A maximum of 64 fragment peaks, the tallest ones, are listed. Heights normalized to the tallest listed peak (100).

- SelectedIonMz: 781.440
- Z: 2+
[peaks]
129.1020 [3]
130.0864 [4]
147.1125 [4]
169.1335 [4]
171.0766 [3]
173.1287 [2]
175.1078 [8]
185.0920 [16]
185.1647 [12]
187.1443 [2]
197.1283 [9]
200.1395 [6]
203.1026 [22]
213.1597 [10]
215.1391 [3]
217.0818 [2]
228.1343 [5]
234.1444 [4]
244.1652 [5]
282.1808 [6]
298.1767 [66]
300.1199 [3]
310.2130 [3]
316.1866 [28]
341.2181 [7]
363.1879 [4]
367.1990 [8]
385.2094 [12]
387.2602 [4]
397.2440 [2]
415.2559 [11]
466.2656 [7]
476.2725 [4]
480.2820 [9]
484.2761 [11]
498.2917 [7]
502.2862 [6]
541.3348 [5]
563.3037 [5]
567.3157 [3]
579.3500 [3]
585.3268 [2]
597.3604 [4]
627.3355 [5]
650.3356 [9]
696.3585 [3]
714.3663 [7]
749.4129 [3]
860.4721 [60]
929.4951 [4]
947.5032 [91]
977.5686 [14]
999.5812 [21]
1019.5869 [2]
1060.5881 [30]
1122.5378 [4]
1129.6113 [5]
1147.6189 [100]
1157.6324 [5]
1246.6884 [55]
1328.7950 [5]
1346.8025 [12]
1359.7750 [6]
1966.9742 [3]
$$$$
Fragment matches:
y1 +K	147.1125
y2 +S	234.1444
y3 +E	363.1879
y4 +L	476.2725
y5 +S	563.3037
y6 +S	650.3356
y8 +PL	860.4721
y9 +S	947.5032
y10 +I	1060.5881
y11 +S	1147.6189
y12 +V	1246.6884
y13 +I	1359.7750
b2 +TT	203.1026
b3 +I	316.1866
b4 +V	415.2559
b5 +S	502.2862
b10	999.5812
y1-18	129.1020
y1-17	130.0864
y9-18	929.4951
y11-18	1129.6113
b2-18	185.0920
b3-18	298.1767
b4-18	397.2440
b5-18	484.2761
b6-18	597.3604
a2	175.1078
a4	387.2602
internal IV-28	185.1647
internal TI-28	187.1443
internal TI-18	197.1283
internal IV	213.1597
internal TI	215.1391
internal ES	217.0818
internal SISP	385.2094
internal PLSSL	498.2917
internal PLSSLE	627.3355
Peptide call: TTIVSISPLSSLESK
Assignment confidence: almost certain
Formula: C68H120N16O25
Matched intensity: 82%
Bond coverage: 12 of 14
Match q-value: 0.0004
Residues the ladder does not order: P8-L9

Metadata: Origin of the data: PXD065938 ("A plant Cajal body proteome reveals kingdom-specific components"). Origin (species): Nicotiana benthamiana. Sample details: material: leaf nuclear fractions and isolated Cajal bodies; extract: fluorescence-activated sorted nuclei and particles, crosslink reversed; method: label-free, Orbitrap Exploris 480, top20 HCD; pooled peak list. The protein sample was treated with trypsin for digestion. Peaks come from MaxQuant's processed lists, in which most multiply charged fragments are given as 1+.